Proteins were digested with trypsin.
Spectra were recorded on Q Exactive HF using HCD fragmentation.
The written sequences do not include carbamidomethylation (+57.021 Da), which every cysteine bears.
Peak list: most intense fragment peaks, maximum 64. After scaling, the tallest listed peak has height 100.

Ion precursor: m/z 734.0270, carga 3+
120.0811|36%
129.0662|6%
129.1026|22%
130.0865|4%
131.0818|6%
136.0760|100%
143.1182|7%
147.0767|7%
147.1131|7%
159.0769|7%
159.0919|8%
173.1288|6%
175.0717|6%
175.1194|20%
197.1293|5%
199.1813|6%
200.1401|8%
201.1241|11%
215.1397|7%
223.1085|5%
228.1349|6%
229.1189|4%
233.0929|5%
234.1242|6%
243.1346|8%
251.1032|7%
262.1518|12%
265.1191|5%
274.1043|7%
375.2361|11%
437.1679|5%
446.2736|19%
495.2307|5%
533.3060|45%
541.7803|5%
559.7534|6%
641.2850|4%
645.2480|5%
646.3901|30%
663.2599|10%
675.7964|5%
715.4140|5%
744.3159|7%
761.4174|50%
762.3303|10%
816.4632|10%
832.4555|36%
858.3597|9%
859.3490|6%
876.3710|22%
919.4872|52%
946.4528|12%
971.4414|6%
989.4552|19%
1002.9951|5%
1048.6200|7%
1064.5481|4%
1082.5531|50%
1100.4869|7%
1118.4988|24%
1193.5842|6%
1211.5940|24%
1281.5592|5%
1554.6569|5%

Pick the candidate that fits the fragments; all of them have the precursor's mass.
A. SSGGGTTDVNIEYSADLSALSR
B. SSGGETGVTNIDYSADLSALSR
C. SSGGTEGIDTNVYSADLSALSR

Selected: A, SSGGGTTDVNIEYSADLSALSR. Matched b and y ion counts: 20 for A, 15 for B and 15 for C.

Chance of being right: 0.99
Fragment matches:
131.08,internal GT-CO
136.08,Y immonium
147.08,a2
159.08,internal GT
173.13,internal LS-CO
175.07,b2
175.12,y1
200.14,internal NI-CO
201.12,internal LS
215.14,internal IE-CO
223.11,internal YS-CO
228.13,internal NI
229.12,internal DL
233.09,internal YS-H2O
243.13,internal IE
251.10,internal YS
262.15,y2
274.10,internal SAD
375.24,y3
437.17,internal YSAD
446.27,y4
533.31,y5
541.78,y10 2+
645.25,b8-H2O
646.39,y6
663.26,b8
744.32,b9-H2O
761.42,y7
762.33,b9
832.46,y8
858.36,b10-H2O
859.35,b10-NH3
876.37,b10
919.49,y9
971.44,b11-H2O
989.46,b11
1064.55,y10-H2O
1082.55,y10
1100.49,b12-H2O
1118.50,b12
1193.58,y11-H2O
1211.59,y11
1281.56,b13
1554.66,b16